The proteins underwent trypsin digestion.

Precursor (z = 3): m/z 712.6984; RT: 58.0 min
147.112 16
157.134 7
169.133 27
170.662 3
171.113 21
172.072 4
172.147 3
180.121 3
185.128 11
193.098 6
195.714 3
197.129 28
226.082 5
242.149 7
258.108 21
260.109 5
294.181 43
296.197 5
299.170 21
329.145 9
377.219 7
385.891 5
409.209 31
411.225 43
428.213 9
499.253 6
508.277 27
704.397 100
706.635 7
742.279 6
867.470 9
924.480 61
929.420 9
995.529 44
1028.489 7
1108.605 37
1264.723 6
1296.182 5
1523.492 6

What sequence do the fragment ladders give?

The precursor's neutral mass is 2135.073 Da, given m/z 712.6984 and charge 3+.

y-ion ladder, read starting at the C-terminus, from H2O plus a proton (19.018):
y1 147.112: +128.094 = K
y2 294.181: +147.069 = F
y3 409.209: +115.028 = D
y4 508.277: +99.068 = V
y6 704.397: +196.120 = a gap consistent with P + V
y7 867.470: +163.073 = Y
y8 924.480: +57.010 = G
y9 995.529: +71.049 = A
y10 1108.605: +113.076 = L/I
The whole peptide (MH+) lies 1027.48 above the last y ion, matching an open gap

From a start of one proton (1.007), the b ions read from the N-terminal end:
b2 171.113: +170.106 = a gap consistent with A + V, or G + L/I
b3 299.170: +128.057 = Q
b4 428.213: +129.043 = E
b5 499.253: +71.040 = A
b? 929.420: +430.167 = an open gap
b? 1028.489: +99.069 = V

Combined: (170.106 Da)QEA(430.167 Da)VLAGY(196.120 Da)VDFK. These steps give only the mass of each gap. Mass does not tell L from I, so L stands for either.

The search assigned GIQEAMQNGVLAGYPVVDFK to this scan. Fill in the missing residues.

- GI: calculated 170.106, observed 170.106
- MQNG: calculated 430.163, observed 430.167
- PV: calculated 196.121, observed 196.120
The whole peptide comes to 2135.072 Da, against 2135.073 measured.

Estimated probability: 99%
Peak annotations:
| m/z | ion |
|---|---|
| 147.112 | y1 |
| 157.134 | int(LA-CO) |
| 169.133 | int(PV-CO) |
| 171.113 | b2 |
| 172.072 | int(NG) |
| 185.128 | int(LA) |
| 197.129 | int(PV) |
| 242.149 | int(IQ) |
| 258.108 | int(QE) |
| 260.109 | int(MQ) |
| 294.181 | y2 |
| 296.197 | int(PVV) |
| 299.170 | b3 |
| 329.145 | int(QEA) |
| 409.209 | y3 |
| 411.225 | int(PVVD) |
| 428.213 | b4 |
| 499.253 | b5 |
| 508.277 | y4 |
| 704.397 | y6 |
| 867.470 | y7 |
| 924.480 | y8 |
| 929.420 | b9 |
| 995.529 | y9 |
| 1028.489 | b10 |
| 1108.605 | y10 |
| 1264.723 | y12 |